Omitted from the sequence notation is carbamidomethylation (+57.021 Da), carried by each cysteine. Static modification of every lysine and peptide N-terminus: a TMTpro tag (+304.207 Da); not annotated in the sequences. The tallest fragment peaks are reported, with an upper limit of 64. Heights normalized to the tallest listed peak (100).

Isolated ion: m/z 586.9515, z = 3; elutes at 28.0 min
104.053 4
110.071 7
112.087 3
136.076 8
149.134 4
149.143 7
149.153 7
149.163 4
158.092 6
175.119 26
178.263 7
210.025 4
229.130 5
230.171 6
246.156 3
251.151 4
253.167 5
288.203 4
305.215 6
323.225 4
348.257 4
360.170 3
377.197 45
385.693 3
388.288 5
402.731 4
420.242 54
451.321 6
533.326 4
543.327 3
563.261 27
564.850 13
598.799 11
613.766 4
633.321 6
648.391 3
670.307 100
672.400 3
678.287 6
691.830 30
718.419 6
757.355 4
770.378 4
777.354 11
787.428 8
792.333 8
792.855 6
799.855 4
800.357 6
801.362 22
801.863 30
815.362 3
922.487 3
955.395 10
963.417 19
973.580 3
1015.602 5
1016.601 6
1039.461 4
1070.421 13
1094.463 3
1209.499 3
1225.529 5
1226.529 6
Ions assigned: 175.119 (y1); 246.156 (y2); 377.197 (y3); 563.261 (y5); 678.287 (y6); 792.333 (y7); 955.395 (y8); 1070.421 (y9); 1226.529 (y10); 613.766 (y10++); 670.307 (y11++); 420.242 (b1); 533.326 (b2); 402.731 (b4++); 598.799 (b7++); 691.830 (b9++); 757.355 (b10++); 158.092 (y1-NH3); 229.130 (y2-NH3); 360.170 (y3-NH3); 1209.499 (y10-NH3); 672.400 (b3-NH3); 787.428 (b4-NH3); 104.053 (immonium M); 112.087 (immonium R-NH3); 136.076 (immonium Y); 305.215 (intact tag)
Likeliest peptide: DIRDYNDADMAR (confidence 99%)
Modified residues: only the fixed ones | Chemical formula: C66[13C]7H116N20[15N]2O26S | Theoretical neutral mass: 1757.8327 Da | Mass error: -0.0 ppm | Share of listed intensity explained: 62% | Bond coverage: 10 of 11 | Protein match: LRP chaperone MESD (Mesd, Q9ERE7) | Residues: 45-56 | Order not shown by the fragments: A8-D9

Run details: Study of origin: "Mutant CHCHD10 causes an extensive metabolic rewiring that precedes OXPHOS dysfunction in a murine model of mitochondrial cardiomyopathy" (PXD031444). Taxonomy: Mus musculus. Sample details: material: heart. Peptides were generated by digestion with trypsin. Note that the data were acquired on Orbitrap Fusion Lumos with HCD fragmentation.